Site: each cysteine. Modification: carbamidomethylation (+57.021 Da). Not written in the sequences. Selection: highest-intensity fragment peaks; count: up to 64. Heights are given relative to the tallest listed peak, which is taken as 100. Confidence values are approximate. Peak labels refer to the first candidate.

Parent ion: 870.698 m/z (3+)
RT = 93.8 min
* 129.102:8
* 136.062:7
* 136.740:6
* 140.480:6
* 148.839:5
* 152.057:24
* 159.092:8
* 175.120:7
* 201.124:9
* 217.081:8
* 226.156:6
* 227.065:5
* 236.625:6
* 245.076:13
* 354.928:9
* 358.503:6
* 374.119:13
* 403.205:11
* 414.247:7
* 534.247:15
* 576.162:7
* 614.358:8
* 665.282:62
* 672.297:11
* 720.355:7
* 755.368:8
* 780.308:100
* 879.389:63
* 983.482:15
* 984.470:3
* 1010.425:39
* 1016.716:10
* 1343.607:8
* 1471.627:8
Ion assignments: 175.120 y1; 403.205 y3; 534.247 y4; 665.282 y5; 780.308 y6; 879.389 y7; 1010.425 y8; 226.156 b2; 983.482 b8; 1471.627 b12; 217.081 int(DE-CO); 227.065 int(DE-H2O); 245.076 int(DE); 374.119 int(DEE); 159.092 W immonium
Hits: {"KPVWVDEEDEDEEMVDMMNNR": "confident, 99%"}
Modifications: none | Intensity explained: 71% | Source protein: U3 small nucleolar RNA-associated protein 18 homolog (UTP18, Q9Y5J1) | Position in protein: 139-159 | Protein's organism: Homo sapiens | Precursor neutral mass: 2609.072 Da | Order taken from the database: K1-P2, V3-E8, D9-E12

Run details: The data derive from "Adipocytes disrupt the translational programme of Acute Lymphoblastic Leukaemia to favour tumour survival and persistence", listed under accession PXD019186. Taxon: Homo sapiens. The study asks how bone marrow adipocytes change the signalling of acute lymphoblastic leukaemia cells. Nalm-6 cells were co-cultured with 3T3-L1 adipocytes or pre-adipocytes for 24 or 72 h, then profiled by label-free phosphoproteomics. There were two biological replicates per condition, each injected twice. Digestion of the proteins employed trypsin. Spectra from Q Exactive.